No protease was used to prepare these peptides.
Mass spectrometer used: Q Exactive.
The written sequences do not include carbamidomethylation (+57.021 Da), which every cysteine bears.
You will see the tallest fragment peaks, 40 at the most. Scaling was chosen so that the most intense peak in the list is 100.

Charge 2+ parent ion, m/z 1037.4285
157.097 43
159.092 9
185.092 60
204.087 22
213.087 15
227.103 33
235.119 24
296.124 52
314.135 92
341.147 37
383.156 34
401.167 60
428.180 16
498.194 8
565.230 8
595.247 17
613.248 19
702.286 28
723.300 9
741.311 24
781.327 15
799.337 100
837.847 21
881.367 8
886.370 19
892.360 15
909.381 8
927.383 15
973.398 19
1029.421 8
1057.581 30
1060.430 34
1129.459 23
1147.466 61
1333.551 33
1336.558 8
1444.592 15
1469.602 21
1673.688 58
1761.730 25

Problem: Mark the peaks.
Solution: 565.230 -> y5 | 702.286 -> y6 | 799.337 -> y7 | 886.370 -> y8 | 973.398 -> y9 | 1060.430 -> y10 | 1147.466 -> y11 | 1333.551 -> y12 | 1673.688 -> y15 | 185.092 -> b2 | 314.135 -> b3 | 401.167 -> b4 | 613.248 -> b6 | 741.311 -> b7 | 927.383 -> b8 | 781.327 -> y7-H2O | 1129.459 -> y11-H2O | 1444.592 -> y13-NH3 | 296.124 -> b3-H2O | 383.156 -> b4-H2O | 723.300 -> b7-H2O | 909.381 -> b8-H2O | 157.097 -> a2 | 213.087 -> int(PD) | 227.103 -> int(PE) | 235.119 -> int(PH) | 341.147 -> int(PDQ) | 428.180 -> int(SPDQ) | 595.247 -> int(PHSASD) | 159.092 -> immonium W

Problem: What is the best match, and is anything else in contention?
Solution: SPESPDQWSSSSPHSASDW (99%)

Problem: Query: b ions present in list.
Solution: b2, b3, b4, b6, b7 and b8.

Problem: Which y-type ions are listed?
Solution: y5, y6, y7, y8, y9, y10, y11, y12 and y15.

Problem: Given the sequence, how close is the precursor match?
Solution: Theoretical m/z = 1037.4247, thus error = +3.7 ppm.

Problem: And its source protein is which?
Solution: Neurogenic locus notch homolog protein 2 (Notch2, O35516, Mus musculus), residues 2420 to 2438.